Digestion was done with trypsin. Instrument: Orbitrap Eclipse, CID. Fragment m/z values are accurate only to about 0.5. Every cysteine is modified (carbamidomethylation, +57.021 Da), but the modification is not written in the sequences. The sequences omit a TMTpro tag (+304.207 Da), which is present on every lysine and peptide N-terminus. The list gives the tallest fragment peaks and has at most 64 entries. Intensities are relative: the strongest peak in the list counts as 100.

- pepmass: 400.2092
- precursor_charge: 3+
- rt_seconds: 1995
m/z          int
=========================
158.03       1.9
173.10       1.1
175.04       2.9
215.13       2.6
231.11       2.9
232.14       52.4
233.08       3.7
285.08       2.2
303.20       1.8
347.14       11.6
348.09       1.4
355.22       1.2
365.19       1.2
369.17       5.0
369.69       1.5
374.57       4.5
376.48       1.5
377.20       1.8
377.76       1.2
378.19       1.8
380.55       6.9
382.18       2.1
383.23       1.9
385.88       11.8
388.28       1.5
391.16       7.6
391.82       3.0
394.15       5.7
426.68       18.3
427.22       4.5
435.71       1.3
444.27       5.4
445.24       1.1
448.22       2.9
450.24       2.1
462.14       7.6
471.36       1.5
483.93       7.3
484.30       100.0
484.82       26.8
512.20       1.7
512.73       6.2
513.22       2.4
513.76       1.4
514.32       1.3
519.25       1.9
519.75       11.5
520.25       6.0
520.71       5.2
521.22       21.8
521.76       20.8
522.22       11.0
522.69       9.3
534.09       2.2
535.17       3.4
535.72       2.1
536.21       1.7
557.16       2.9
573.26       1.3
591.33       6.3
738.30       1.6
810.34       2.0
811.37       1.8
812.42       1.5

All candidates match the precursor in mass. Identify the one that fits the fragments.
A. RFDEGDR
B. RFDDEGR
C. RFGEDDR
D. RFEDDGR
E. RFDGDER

RFEDDGR, option D. Per candidate, the matched b and y ions number 8 for A, 8 for B, 7 for C, 12 for D and 8 for E.

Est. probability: 99%
Fragment matches:
y1 175.04
y2-NH3 215.13
y2 232.14
y3 347.14
b4^2+ 426.68
y4 462.14
b5^2+ 484.30
b6^2+ 512.73